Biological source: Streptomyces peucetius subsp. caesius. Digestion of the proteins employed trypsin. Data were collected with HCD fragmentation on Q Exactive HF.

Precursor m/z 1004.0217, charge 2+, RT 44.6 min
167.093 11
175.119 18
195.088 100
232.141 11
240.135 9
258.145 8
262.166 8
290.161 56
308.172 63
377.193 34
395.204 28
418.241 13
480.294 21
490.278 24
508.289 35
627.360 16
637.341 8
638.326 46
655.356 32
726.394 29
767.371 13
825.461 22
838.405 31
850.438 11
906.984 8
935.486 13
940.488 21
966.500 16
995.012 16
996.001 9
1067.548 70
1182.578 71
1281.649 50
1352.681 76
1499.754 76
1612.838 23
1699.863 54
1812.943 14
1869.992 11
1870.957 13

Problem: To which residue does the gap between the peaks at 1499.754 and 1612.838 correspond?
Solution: It works out to 113.084, which fits leucine or isoleucine (L/I) (residue mass 113.084).

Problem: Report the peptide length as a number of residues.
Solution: A total of 19 residues.

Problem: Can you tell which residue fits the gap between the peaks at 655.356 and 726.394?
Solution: A difference of 71.038 is observed; it matches alanine (A), residue mass 71.037.

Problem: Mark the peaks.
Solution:
y1 +R: 175.12
y2 +G: 232.14
y4 +SV: 418.24
y6 +GY: 638.33
y7 +E: 767.37
y8 +A: 838.41
y9 +K: 966.50
y10 +T: 1067.55
y11 +D: 1182.58
y12 +V: 1281.65
y13 +A: 1352.68
y14 +F: 1499.75
y15 +L: 1612.84
y16 +S: 1699.86
y16 2+: 850.44
y17 +I: 1812.94
y17 2+: 906.98
y18 2+ +G: 935.49
b2 +HG: 195.09
b3 +I: 308.17
b4 +S: 395.20
b5 +L: 508.29
b6 +F: 655.36
b7 +A: 726.39
b8 +V: 825.46
b9 +D: 940.49
b3-H2O: 290.16
b4-H2O: 377.19
b5-H2O: 490.28
b6-H2O: 637.34
a2: 167.09
a5: 480.29
a6: 627.36
prec-H2O 2+: 995.01
internal GIS-H2O: 240.14
internal GIS: 258.15

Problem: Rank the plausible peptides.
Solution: HGISLFAVDTKAEGYSVGR
Certainty: 99%

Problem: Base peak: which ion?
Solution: The ion b2 gives the peak at m/z 195.088; it corresponds to the first 2 residues (HG), charge 1+.

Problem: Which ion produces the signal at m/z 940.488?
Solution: The ion at m/z 940.488 is b9, corresponding to the first 9 residues (HGISLFAVD), charge 1+.

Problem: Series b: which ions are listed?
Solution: b2, b3, b4, b5, b6, b7, b8 and b9.